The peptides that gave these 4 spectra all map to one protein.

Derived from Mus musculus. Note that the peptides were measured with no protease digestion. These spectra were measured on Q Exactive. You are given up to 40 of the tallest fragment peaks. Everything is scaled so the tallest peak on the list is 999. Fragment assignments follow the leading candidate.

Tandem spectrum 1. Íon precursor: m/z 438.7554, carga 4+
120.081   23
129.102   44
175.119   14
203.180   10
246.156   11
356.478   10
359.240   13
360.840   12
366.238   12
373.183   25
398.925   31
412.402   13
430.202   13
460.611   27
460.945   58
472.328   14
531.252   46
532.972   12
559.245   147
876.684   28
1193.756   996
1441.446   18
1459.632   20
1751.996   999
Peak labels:
y1+: 175.119
y2+: 246.156
y3+: 359.240
y10+++: 366.238
b3+: 373.183
b4+: 430.202
y13+++: 460.611
y4+: 472.328
a5+: 531.252
b5+: 559.245
y11+: 1193.756
p+: 1751.996
Top hit: RTDGEPRARLGALLAR [0.99]

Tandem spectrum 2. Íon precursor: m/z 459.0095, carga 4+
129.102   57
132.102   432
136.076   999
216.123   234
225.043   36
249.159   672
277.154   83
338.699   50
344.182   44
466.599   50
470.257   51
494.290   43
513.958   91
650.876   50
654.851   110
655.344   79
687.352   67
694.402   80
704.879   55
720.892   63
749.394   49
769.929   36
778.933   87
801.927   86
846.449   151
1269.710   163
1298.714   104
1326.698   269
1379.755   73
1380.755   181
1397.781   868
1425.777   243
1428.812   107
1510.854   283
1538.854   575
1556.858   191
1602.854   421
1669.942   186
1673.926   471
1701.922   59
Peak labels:
y1+: 132.102
immonium Y: 136.076
a2+: 249.159
b2+: 277.154
b8++: 494.290
y12++: 650.876
y7+: 749.394
y14-H2O++: 769.929
y14++: 778.933
b14++: 801.927
y8+: 846.449
y13+: 1428.812
y14-H2O+: 1538.854
y14+: 1556.858
b14+: 1602.854
y15+: 1669.942
a15+: 1673.926
b15+: 1701.922
Top hit: YIQQVRKAPSGRMSVL [0.99]

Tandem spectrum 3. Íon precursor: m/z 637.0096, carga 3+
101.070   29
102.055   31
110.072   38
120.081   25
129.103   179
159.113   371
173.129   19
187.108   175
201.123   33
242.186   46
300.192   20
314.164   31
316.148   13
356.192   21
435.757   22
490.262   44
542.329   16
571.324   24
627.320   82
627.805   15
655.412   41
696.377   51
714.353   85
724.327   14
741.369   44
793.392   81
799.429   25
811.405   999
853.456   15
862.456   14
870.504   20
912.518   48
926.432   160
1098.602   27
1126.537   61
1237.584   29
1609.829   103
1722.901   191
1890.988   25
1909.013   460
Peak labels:
immonium Q: 101.070
immonium H: 110.072
a2+: 159.113
int. SL-CO: 173.129
b2+: 187.108
int. SL: 201.123
int. LK: 242.186
b3+: 300.192
y5++: 314.164
y3-H2O+: 316.148
int. NLQ: 356.192
b8++: 435.757
y4+: 490.262
b5+: 542.329
y5+: 627.320
y11++: 627.805
b6+: 655.412
y6+: 714.353
y13++: 741.369
y7-H2O+: 793.392
y7+: 811.405
b8+: 870.504
y8+: 926.432
y10+: 1126.537
y11-NH3+: 1237.584
y14+: 1609.829
y15+: 1722.901
p+: 1909.013
Top hit: SVLKNLQSLDPSHRISD [0.99]

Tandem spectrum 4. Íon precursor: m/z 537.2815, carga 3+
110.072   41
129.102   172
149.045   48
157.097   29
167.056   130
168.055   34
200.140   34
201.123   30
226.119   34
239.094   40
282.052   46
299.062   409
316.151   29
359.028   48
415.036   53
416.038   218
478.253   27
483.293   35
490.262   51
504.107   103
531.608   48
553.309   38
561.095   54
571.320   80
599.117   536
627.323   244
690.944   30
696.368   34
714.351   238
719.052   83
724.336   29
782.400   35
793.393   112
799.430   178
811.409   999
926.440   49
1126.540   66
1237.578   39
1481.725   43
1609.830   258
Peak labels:
immonium H: 110.072
int. SL: 201.123
b2-NH3+: 226.119
y3-H2O+: 316.151
int. PSHR: 478.253
y4+: 490.262
p-NH3+++: 531.608
b5-H2O+: 553.309
b5+: 571.320
y5+: 627.323
y6+: 714.351
b7-NH3+: 782.400
y7-H2O+: 793.393
b7+: 799.430
y7+: 811.409
y8+: 926.440
y10+: 1126.540
y11-NH3+: 1237.578
y13+: 1481.725
p+: 1609.830
Top hit: KNLQSLDPSHRISD [0.99]

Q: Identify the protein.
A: Cholecystokinin (Cck, P09240).

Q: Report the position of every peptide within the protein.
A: RTDGEPRARLGALLAR (49-64), YIQQVRKAPSGRMSVL (65-80), SVLKNLQSLDPSHRISD (78-94), KNLQSLDPSHRISD (81-94).

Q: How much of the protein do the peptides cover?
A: They account for 46 of the protein's 115 residues (40%).